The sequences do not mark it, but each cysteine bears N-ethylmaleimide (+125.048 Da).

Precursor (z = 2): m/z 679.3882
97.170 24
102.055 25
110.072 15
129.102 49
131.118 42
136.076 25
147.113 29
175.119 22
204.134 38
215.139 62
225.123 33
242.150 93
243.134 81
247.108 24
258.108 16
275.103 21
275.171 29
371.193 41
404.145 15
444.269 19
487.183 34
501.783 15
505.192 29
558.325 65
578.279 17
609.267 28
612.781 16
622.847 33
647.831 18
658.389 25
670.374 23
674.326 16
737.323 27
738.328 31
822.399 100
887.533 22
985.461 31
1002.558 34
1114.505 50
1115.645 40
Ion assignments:
mz,ion
102.055,imm. E
129.102,y1-H2O
147.113,y1
204.134,y2
215.139,a2
225.123,b2-H2O
242.150,internal-LQ
243.134,b2
275.171,y3
444.269,y9++
501.783,y10++
558.325,y11++
622.847,y12++
658.389,y7
887.533,y9
1002.558,y10
1115.645,y11
Suggested sequence: IEIDTKLQAAAGK [0.99]
Mods: none
Theoretical neutral mass: 1356.7613 Da
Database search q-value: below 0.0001
From protein: Structural maintenance of chromosomes protein (glu, Q9U6I2)
Location: 1026-1038
Taxon: Drosophila melanogaster
Order taken from the database: T5-K6, L7-A10

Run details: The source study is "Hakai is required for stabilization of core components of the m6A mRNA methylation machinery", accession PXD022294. Taxonomy: Drosophila melanogaster. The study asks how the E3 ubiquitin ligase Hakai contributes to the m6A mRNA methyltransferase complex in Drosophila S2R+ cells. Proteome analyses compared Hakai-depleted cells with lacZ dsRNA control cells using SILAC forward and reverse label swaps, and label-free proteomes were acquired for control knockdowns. The peptides come from proteins digested with trypsin. Instrument: Q Exactive Plus, HCD.